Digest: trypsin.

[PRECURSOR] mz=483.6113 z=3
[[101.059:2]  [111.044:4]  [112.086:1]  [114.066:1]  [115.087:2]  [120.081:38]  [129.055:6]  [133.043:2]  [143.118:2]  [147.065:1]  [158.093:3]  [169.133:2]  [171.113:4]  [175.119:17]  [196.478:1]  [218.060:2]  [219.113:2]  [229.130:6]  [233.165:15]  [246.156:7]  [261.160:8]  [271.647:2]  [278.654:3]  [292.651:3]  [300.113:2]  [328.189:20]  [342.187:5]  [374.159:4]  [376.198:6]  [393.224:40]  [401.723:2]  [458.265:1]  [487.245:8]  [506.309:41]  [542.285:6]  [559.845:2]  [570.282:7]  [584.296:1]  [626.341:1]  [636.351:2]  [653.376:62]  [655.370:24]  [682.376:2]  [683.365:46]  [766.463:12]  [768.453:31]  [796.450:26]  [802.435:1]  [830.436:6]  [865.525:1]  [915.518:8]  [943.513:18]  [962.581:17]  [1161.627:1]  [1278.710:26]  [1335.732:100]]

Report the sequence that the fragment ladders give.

The precursor is at m/z 483.6113, its charge is 3+, and its neutral mass is 1447.812 Da.

From the C-terminus, the y series, with water plus one proton (19.018) as its origin:
y1 175.119: +156.101 = R
y2 246.156: +71.037 = A
y3 393.224: +147.068 = F
y4 506.309: +113.085 = L/I
y5 653.376: +147.067 = F
y6 766.463: +113.087 = L/I
y7 865.525: +99.062 = V
y8 962.581: +97.056 = P
y10 1278.710: +316.129 = maybe C(+57.02) + R; order not shown
y11 1335.732: +57.022 = G
Subtract the last y ion from the whole peptide (MH+): 113.09 = L/I

b-ion series, N-terminus onward, starting at 1.007 (a proton):
b2 171.113: +170.106 = maybe A + V, or G + L/I; order not shown
b4 487.245: +316.132 = maybe C(+57.02) + R; order not shown
b5 584.296: +97.051 = P
b6 683.365: +99.069 = V
b7 796.450: +113.085 = L/I
b8 943.513: +147.063 = F

Reading, N- to C-terminus: LG[gap 316.132]PVLFLFAR (unresolved stretches are given as masses). L stands for leucine or isoleucine, which have the same mass.

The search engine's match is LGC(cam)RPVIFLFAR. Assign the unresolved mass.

C(cam)R weighs 316.132, for the gap of 316.132.
Its calculated mass is 1447.812 Da, and the precursor gives 1447.812.

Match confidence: 0.99
Peak labels: 112.09 = immonium R-NH3; 120.08 = immonium F; 133.04 = immonium C(cam); 143.12 = a2; 158.09 = y1-NH3; 171.11 = b2; 175.12 = y1; 218.06 = int(GC(cam)); 219.11 = int(FA); 229.13 = y2-NH3; 233.17 = int(IF-CO); 246.16 = y2; 261.16 = int(IF); 292.65 = b5++; 342.19 = b6++; 374.16 = int(GC(cam)R); 376.20 = y3-NH3; 393.22 = y3; 487.25 = b4; 506.31 = y4; 559.85 = y9++; 584.30 = b5; 636.35 = y5-NH3; 653.38 = y5; 655.37 = a6; 683.37 = b6; 766.46 = y6; 768.45 = a7; 796.45 = b7; 865.53 = y7; 915.52 = a8; 943.51 = b8; 962.58 = y8; 1278.71 = y10; 1335.73 = y11